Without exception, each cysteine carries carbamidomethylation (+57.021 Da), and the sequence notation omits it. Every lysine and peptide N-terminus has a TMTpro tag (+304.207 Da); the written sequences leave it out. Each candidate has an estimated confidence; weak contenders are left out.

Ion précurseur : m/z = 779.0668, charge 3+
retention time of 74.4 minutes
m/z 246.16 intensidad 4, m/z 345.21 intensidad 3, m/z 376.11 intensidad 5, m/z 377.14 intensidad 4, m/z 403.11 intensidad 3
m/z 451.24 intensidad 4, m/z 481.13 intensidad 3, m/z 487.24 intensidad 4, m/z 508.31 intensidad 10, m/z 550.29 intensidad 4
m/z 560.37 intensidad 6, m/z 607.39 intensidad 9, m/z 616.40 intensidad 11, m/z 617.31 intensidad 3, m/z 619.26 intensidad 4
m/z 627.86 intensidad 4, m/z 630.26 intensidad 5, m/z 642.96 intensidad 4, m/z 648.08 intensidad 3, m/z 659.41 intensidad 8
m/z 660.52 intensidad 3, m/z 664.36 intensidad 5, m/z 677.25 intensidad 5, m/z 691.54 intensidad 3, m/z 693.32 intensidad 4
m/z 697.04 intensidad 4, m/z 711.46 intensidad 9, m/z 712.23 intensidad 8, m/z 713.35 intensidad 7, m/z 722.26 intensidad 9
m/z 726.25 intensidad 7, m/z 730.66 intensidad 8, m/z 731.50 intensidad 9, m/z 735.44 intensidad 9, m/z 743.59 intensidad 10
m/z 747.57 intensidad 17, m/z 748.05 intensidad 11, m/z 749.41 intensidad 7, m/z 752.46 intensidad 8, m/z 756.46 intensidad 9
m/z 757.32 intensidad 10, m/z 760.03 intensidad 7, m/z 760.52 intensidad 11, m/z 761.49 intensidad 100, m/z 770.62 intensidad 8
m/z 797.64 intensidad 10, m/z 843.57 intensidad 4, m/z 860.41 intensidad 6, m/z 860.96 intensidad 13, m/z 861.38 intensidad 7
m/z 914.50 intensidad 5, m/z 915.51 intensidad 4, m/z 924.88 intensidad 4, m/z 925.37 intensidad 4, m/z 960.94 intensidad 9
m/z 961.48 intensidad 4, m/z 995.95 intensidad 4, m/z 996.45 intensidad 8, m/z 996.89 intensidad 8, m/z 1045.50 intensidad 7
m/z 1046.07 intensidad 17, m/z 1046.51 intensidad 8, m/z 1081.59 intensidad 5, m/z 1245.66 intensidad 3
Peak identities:
246.16 y_2
345.21 y_3
487.24 y_5
616.40 y_6
843.57 y_8
914.50 y_9
1245.66 y_12
376.11 b_1
560.37 b_3
659.41 b_4
711.46 b_11++
860.41 b_14++
960.94 b_16++
995.95 b_17++
1045.50 b_18++
617.31 y_6 M+1
660.52 b_4 M+1
915.51 y_9 M+1
Ranking:
1. ALAVGCDVSDEAQVEAAVAR (90%)
Monoisotopic mass: 2334.1810 Da | Cleavages seen: 11 of 19 | Precursor neutral mass: 2334.179 Da

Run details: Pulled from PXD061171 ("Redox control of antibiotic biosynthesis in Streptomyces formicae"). The analysed material came from Streptomyces formicae. Experimental condition: material: whole-cell biomass; medium: SFM agar; time: 5 days growth. Proteins were subjected to digestion with trypsin. The peptide ions were fragmented by CID; the mass spectrometer was Orbitrap Eclipse. Expect fragment mass errors of up to 0.5 m/z.